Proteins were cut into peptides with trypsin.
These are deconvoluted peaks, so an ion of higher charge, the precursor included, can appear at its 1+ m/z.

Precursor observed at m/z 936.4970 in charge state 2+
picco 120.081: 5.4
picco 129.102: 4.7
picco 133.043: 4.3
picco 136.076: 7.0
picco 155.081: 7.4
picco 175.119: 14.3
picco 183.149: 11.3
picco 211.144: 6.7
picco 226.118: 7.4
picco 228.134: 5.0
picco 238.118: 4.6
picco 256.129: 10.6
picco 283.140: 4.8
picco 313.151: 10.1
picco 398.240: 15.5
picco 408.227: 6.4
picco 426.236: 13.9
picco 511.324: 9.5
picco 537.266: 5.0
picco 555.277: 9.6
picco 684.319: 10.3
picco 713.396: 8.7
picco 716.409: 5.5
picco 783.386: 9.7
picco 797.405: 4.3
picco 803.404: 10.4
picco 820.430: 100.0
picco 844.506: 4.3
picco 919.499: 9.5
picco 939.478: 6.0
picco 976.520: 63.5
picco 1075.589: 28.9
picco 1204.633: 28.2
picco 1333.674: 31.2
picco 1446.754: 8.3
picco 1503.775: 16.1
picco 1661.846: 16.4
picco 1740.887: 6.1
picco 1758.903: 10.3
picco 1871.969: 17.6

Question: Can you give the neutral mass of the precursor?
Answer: 1870.979 Da, the result of (m/z minus 1.00728) times 2.

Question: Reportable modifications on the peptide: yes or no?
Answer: Negative.

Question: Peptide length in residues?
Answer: It has 18 residues.

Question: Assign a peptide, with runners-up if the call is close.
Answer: LPGTGLEEVGVPGQSYLR
Certainty: 0.99
Next best: none

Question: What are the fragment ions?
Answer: 136.076: immonium Y, 155.081: internal-PG, 175.119: y1, 183.149: a2, 211.144: b2, 238.118: internal-PGT-H2O, 256.129: internal-PGT, 283.140: internal-PGQ, 313.151: internal-PGTG, 398.240: a5, 408.227: b5-H2O, 426.236: b5, 555.277: internal-PGTGLE, 797.405: b8, 803.404: y7-NH3, 820.430: y7, 919.499: y8, 976.520: y9, 1075.589: y10, 1204.633: y11, 1333.674: y12, 1446.754: y13, 1503.775: y14, 1661.846: y16, 1740.887: y17-H2O, 1758.903: y17